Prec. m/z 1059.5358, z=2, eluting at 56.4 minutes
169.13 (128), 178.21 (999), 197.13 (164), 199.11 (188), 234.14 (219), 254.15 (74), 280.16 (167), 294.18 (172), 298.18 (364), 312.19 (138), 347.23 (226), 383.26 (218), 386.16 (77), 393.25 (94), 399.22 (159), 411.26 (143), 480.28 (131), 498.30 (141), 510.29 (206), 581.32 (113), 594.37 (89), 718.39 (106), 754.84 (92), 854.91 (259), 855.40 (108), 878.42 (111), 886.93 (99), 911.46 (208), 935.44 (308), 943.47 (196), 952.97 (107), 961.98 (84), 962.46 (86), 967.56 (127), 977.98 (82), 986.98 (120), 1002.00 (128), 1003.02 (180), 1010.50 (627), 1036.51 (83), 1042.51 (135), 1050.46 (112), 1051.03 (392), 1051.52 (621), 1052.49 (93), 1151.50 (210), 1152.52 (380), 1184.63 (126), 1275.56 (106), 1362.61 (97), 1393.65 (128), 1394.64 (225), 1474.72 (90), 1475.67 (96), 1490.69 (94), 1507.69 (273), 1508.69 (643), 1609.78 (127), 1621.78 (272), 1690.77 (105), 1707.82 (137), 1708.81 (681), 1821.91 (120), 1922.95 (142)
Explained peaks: 234.14 = y2 +SK, 347.23 = y3 +L, 510.29 = y4 +Y, 581.32 = y5 +A, 718.39 = y6 +H, 878.42 = y7 +C(cam), 935.44 = y8 +G, 1050.46 = y9 +D, 1151.50 = y10 +T, 1393.65 = y11 +K(gg), 1507.69 = y12 +N, 1707.82 = y14 +SI, 197.13 = b2 +VP, 298.18 = b3 +T, 411.26 = b4 +I, 498.30 = b5 +S, 967.56 = b8 +INK(gg), 1490.69 = y12-NH3, 1690.77 = y14-NH3, 952.97 = y16-NH3²⁺, 280.16 = b3-H2O, 393.25 = b4-H2O, 480.28 = b5-H2O, 977.98 = b17-NH3²⁺, 169.13 = a2, 383.26 = a4, 1051.03 = precursor-NH3²⁺, 294.18 = int. PTI-H2O, 312.19 = int. PTI, 399.22 = int. PTIS
Assignment: VPTISINK(gg)TDGC(cam)HAYLSK
P(correct): 0.99
Close rivals: -
Calculated monoisotopic mass: 2117.0575 Da | Mass error: -0.2 ppm | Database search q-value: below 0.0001 | Source protein: Adenylyl cyclase-associated protein 1 (CAP1, Q01518) | Residues: 405-422 | Taxon: Homo sapiens | Precursor neutral mass: 2117.057 Da | Order not shown by the fragments: V1-P2, S17-K18

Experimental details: The sample under study is from Homo sapiens. Sample details: strain: HEK293T; material: cells; genotype: mysterin wild type overexpression; extract: K-ε-GG ubiquitin remnant peptide enrichment. Proteins were cut into peptides with trypsin. Tandem mass spectra were obtained on Orbitrap Fusion Lumos by means of HCD fragmentation.